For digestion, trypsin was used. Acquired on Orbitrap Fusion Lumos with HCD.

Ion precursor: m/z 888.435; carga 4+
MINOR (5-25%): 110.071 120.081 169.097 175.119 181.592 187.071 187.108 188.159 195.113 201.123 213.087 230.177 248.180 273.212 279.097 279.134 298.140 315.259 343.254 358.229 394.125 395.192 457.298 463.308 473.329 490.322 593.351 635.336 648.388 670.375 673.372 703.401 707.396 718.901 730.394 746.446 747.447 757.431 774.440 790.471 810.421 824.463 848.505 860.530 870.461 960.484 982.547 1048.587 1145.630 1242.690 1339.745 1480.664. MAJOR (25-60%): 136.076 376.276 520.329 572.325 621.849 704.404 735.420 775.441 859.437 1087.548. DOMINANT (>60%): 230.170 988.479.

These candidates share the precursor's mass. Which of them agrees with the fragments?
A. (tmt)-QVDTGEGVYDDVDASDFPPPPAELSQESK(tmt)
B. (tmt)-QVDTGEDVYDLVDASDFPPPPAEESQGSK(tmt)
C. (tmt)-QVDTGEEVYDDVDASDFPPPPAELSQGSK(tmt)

(C)
b and y ions matched to peaks: 8 for A, 11 for B and 22 for C.

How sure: 0.99
Peak labels:
230.170,intact tag
988.479,b7+
376.276,y1+
1087.548,b8+
859.437,b6+
520.329,y3+
621.849,y10++
136.076,Imm-Y
735.420,y5+
572.325,b3+
1242.690,y10+
394.125,int. YDD
730.394,b5+
1145.630,y9+
120.081,Imm-F
358.229,b1+
670.375,y11++
298.140,int. PAE
395.192,int. PPAE
457.298,b2+
463.308,y2+
673.372,b4+
960.484,a7+
848.505,y6+
718.901,y12++
648.388,y4+
279.097,int. YD
195.113,int. PP
1339.745,y11+
1480.664,b11+
169.097,int. PA
187.071,int. GE
201.123,int. LS
1048.587,y8+